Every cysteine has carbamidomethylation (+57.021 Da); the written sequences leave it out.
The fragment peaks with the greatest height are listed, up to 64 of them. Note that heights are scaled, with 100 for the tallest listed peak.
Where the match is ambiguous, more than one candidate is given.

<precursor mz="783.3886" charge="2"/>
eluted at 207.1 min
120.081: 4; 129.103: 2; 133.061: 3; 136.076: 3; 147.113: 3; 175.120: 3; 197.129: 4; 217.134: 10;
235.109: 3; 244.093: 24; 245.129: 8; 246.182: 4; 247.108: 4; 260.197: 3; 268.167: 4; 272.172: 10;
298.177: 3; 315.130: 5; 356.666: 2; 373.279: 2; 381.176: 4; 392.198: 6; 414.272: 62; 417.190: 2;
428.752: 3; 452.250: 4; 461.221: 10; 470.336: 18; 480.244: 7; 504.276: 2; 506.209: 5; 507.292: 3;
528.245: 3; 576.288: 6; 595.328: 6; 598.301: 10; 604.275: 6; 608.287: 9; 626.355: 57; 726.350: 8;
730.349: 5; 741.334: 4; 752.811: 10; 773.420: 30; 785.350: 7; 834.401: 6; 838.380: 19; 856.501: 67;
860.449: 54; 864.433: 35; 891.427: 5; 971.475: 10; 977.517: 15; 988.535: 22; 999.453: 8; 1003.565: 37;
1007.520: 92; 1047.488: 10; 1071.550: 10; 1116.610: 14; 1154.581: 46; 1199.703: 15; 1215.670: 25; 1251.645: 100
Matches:
#1 DQAPFFSFPDPAVK | confident
Mods: none
Formula: C75H104N16O21
Share of listed intensity explained: 53%
Cleavages seen: 10 of 13
From protein: Phospholipase (TGRH88_017780, A0A7J6KCV1)
Observed mass: 1564.763 Da
Order taken from the database: D1-Q2, P9-D10, P11-A12
Fragment matches:
imm. F	120.081
y_1-H2O+	129.103
y_1+	147.113
internal PF-CO	217.134
internal FS	235.109
b_2+	244.093
internal PF	245.129
y_2+	246.182
internal PAV	268.167
b_3+	315.130
internal PDPA	381.176
internal PFF	392.198
y_4+	414.272
internal PDPAV	480.244
y_6+	626.355
y_7+	773.420
y_8+	860.449
y_9+	1007.520
y_10+	1154.581
y_11+	1251.645

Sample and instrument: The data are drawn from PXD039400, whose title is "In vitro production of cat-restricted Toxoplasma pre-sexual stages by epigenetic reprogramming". The study covers Homo sapiens and Toxoplasma gondii RH. The sample: strain: RH AP2XII-1 mAID / AP2XI-2 mAID; material: infected human foreskin fibroblast cells; genotype: AP2XII-1 and AP2XI-2 conditional double knockdown (auxin-inducible degron); treatment: indole-3-acetic acid (AP2 depletion); time: 48 h; medium: DMEM with 10% fetal bovine serum. The protein sample was treated with trypsin for digestion. The instrument used was Q Exactive HF.